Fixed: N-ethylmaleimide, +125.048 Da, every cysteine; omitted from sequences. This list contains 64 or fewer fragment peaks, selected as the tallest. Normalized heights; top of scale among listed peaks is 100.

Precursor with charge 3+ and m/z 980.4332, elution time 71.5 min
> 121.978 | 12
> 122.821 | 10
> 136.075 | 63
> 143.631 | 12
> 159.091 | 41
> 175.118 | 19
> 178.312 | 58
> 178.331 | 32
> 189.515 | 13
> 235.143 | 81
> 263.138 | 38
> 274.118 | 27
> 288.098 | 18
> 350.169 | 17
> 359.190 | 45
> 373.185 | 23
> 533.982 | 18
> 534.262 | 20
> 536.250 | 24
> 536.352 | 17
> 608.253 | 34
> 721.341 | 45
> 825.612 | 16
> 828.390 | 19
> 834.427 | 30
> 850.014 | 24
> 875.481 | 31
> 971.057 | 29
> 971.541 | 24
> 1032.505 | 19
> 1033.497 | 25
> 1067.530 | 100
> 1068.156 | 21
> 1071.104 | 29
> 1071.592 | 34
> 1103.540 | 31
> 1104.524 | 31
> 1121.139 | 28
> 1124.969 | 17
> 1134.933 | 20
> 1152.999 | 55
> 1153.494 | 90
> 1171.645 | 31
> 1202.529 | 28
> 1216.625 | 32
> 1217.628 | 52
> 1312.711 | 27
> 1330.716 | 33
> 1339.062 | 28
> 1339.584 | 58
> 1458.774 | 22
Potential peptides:
  YVSWVGYNEEDNTWEPAANFHAPDK (highly likely)
Mods: none
Monoisotopic mass: 2938.2835 Da
Matched intensity: 44%
Cleavages seen: 8 of 24
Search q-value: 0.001
Neutral mass: 2938.278 Da
Specificity: one end was not made by the enzyme
Stretches of unproven order: Y1-V2, G6-E15, P16-A18, N19-A22, D24-K25
Peak identities:
> 121.978 | 12 unassigned
> 122.821 | 10 unassigned
> 136.075 | 63 imm. Y
> 143.631 | 12 unassigned
> 159.091 | 41 imm. W
> 175.118 | 19 unassigned
> 178.312 | 58 unassigned
> 178.331 | 32 unassigned
> 189.515 | 13 unassigned
> 235.143 | 81 a2
> 263.138 | 38 b2
> 274.118 | 27 unassigned
> 288.098 | 18 unassigned
> 350.169 | 17 b3
> 359.190 | 45 y3
> 373.185 | 23 internal VSW
> 533.982 | 18 unassigned
> 534.262 | 20 y10++
> 536.250 | 24 b4
> 536.352 | 17 unassigned
> 608.253 | 34 unassigned
> 721.341 | 45 unassigned
> 825.612 | 16 unassigned
> 828.390 | 19 y7
> 834.427 | 30 unassigned
> 850.014 | 24 unassigned
> 875.481 | 31 unassigned
> 971.057 | 29 unassigned
> 971.541 | 24 unassigned
> 1032.505 | 19 unassigned
> 1033.497 | 25 unassigned
> 1067.530 | 100 y10
> 1068.156 | 21 unassigned
> 1071.104 | 29 unassigned
> 1071.592 | 34 unassigned
> 1103.540 | 31 unassigned
> 1104.524 | 31 unassigned
> 1121.139 | 28 unassigned
> 1124.969 | 17 unassigned
> 1134.933 | 20 unassigned
> 1152.999 | 55 y20++
> 1153.494 | 90 y20++ isotope
> 1171.645 | 31 unassigned
> 1202.529 | 28 y21++
> 1216.625 | 32 unassigned
> 1217.628 | 52 unassigned
> 1312.711 | 27 unassigned
> 1330.716 | 33 unassigned
> 1339.062 | 28 y23++
> 1339.584 | 58 b23++
> 1458.774 | 22 unassigned

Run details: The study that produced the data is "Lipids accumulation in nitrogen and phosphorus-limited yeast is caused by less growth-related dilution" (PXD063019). The study's record names Yarrowia lipolytica and Rhodotorula toruloides. Experimental condition: strain: IFO0880; material: cells; method: label-free data-dependent acquisition, Orbitrap Fusion Lumos. Cleavage enzyme: trypsin. MS/MS fragmentation: HCD.